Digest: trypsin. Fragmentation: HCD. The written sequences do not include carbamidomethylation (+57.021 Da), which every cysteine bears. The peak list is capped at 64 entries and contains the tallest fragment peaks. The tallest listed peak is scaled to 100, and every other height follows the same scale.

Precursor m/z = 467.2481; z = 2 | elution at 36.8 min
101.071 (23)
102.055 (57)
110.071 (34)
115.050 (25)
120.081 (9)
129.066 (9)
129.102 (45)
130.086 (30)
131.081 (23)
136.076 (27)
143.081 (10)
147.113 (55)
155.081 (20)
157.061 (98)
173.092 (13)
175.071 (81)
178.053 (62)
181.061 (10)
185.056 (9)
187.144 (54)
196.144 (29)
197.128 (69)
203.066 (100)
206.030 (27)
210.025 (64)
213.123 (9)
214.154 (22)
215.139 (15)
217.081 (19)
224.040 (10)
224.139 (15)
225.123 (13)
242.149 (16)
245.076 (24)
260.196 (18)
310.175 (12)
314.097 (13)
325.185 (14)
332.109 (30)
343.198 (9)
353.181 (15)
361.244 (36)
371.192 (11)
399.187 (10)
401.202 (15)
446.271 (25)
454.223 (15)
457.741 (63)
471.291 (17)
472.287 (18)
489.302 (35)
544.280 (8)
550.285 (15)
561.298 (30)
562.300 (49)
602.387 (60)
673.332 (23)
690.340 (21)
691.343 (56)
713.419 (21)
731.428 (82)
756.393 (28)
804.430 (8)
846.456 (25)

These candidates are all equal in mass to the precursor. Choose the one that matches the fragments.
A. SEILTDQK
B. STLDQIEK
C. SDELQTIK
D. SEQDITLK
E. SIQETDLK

Answer: C, SDELQTIK. Count the b and y ions that match: 3 for A, 2 for B, 9 for C, 5 for D and 3 for E.

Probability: 99%
Annotated peaks: 147.113 y1 | 260.196 y2 | 361.244 y3 | 489.302 y4 | 602.387 y5 | 731.428 y6 | 846.456 y7 | 203.066 b2 | 332.109 b3 | 129.102 y1-H2O | 130.086 y1-NH3 | 471.291 y4-H2O | 713.419 y6-H2O | 185.056 b2-H2O | 314.097 b3-H2O | 175.071 a2 | 325.185 internal LQT-H2O | 343.198 internal LQT | 353.181 internal ELQ-H2O | 371.192 internal ELQ | 101.071 imm Q | 102.055 imm E